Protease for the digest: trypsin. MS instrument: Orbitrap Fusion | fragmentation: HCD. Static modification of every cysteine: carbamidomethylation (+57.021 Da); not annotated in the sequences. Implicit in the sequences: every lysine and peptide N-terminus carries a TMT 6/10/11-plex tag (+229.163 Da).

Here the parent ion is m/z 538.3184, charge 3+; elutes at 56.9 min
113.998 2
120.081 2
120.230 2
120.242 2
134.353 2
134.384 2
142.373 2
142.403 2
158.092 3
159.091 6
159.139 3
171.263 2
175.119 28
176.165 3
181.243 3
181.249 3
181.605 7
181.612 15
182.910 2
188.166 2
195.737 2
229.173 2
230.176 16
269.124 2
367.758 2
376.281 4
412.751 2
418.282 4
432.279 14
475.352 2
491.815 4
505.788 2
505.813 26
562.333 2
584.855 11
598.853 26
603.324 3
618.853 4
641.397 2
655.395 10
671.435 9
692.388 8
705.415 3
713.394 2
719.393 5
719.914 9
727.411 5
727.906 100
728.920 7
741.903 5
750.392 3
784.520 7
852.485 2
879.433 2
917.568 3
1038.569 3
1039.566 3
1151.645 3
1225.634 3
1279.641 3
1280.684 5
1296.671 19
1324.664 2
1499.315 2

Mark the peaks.
175.119: y1
603.324: y4
750.392: y5
879.433: y6
618.853: y7^2
367.758: b2^2
432.279: b3^2
505.813: b4^2
598.853: b5^2
655.395: b6^2
719.914: b7^2
158.092: y1-NH3
120.081: imm F
159.091: imm W

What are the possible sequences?
FKEFWIER
Estimated probability: 99%